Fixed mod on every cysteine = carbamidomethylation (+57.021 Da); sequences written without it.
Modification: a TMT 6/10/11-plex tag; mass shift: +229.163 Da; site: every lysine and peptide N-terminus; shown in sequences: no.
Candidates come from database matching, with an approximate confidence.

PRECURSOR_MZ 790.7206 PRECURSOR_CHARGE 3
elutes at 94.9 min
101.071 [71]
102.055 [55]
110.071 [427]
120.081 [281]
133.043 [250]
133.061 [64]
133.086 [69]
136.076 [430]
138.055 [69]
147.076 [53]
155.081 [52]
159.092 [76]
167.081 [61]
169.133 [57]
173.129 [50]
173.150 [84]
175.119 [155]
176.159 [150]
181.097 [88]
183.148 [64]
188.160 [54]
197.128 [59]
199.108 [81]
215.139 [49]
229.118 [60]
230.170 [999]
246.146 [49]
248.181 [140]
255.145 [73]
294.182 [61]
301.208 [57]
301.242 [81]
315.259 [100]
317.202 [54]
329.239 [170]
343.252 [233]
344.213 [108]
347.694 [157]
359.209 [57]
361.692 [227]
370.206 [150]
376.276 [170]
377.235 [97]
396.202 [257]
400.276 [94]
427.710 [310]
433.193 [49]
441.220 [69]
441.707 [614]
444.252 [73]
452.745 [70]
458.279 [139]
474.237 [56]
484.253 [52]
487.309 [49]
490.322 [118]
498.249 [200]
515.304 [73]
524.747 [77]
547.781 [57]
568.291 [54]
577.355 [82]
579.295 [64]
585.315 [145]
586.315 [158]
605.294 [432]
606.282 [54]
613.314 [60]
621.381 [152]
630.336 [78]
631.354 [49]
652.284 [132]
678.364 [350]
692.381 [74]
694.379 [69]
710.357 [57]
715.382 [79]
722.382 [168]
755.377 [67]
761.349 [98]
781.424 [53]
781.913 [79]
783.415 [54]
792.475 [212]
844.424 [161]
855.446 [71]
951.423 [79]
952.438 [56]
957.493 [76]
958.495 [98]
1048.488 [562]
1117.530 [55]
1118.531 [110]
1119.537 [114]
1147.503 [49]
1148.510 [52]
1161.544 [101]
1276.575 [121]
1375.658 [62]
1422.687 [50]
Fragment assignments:
| m/z | ion |
|---|---|
| 175.119 | y1 +R |
| 652.284 | y5 |
| 951.423 | y8 +GLE |
| 1048.488 | y9 +P |
| 524.747 | y9++ |
| 1276.575 | y11 +DL |
| 1375.658 | y12 +V |
| 344.213 | b1 +N |
| 585.315 | b4 +PSG |
| 722.382 | b5 +H |
| 361.692 | b5++ |
| 441.707 | b6++ +C |
| 498.249 | b7++ +L |
| 547.781 | b8++ +V |
| 605.294 | b9++ +D |
| 710.357 | b11++ +LP |
| 255.145 | y2-NH3 |
| 568.291 | b4-NH3 |
| 433.193 | b6-NH3++ |
| 694.379 | a5 |
| 102.055 | E immonium |
| 110.071 | H immonium |
| 133.043 | C(cam) immonium |
| 136.076 | Y immonium |
| 230.170 | intact tag |
Best match: NPSGHCLVDLPGLEGCYPR
Reliability: 0.99
Mass error: -2.5 ppm

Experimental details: Taxon: Equus caballus. Conditions of this sample: material: saliva; mixed conditions: acute abdominal disease and healthy horses with pooled internal standard. The proteins were cleaved with trypsin. Instrument = Q Exactive Plus.